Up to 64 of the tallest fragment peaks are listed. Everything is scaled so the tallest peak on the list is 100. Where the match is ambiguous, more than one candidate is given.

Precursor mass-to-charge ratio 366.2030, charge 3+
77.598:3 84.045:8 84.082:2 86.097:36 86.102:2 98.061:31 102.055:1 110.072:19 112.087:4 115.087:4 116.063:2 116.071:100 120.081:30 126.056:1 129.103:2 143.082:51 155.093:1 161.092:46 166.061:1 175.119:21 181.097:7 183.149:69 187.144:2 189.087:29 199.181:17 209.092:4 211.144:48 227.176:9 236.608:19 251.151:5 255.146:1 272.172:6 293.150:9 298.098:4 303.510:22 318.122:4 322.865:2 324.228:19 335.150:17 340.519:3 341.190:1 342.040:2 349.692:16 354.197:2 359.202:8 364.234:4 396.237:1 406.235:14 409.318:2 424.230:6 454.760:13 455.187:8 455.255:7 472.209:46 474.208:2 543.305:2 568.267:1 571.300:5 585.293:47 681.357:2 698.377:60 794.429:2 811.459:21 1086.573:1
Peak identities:
* 183.149 = PL-CO internal
* 698.377 = y5
* 211.144 = PL internal
* 585.293 = y4
* 472.209 = y3
* 161.092 = a2
* 86.097 = imm L/I
* 189.087 = b2
* 303.510 = y7+++
* 175.119 = y1
* 811.459 = y6
* 236.608 = y3++
* 324.228 = PLL internal
* 110.072 = imm H
* 199.181 = LL-CO internal
* 335.150 = y2
* 349.692 = y5++
* 406.235 = y6++
* 454.760 = y7++
* 293.150 = y4++
* 227.176 = LL internal
* 455.187 = y3-NH3
* 251.151 = IH internal
* 298.098 = HC[Carbamidomethyl] internal
* 318.122 = y2-NH3
* 112.087 = imm R-NH3
* 364.234 = LIH internal
* 794.429 = y6-NH3
* 681.357 = y5-NH3
* 568.267 = y4-NH3
Suggested sequence: STPLLIHC[Carbamidomethyl]R (0.99)
Mods: carbamidomethylation on C8
Elemental formula: C47H81N15O13S
Theoretical neutral mass: 1095.5859 Da
Error: +1.2 ppm
Intensity explained: 67%
Organism: Homo sapiens
Precursor neutral mass: 1095.587 Da
Order not fixed by the main ion series: S1-T2

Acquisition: Derived from Homo sapiens. enzyme=trypsin. Spectra were acquired by HCD fragmentation.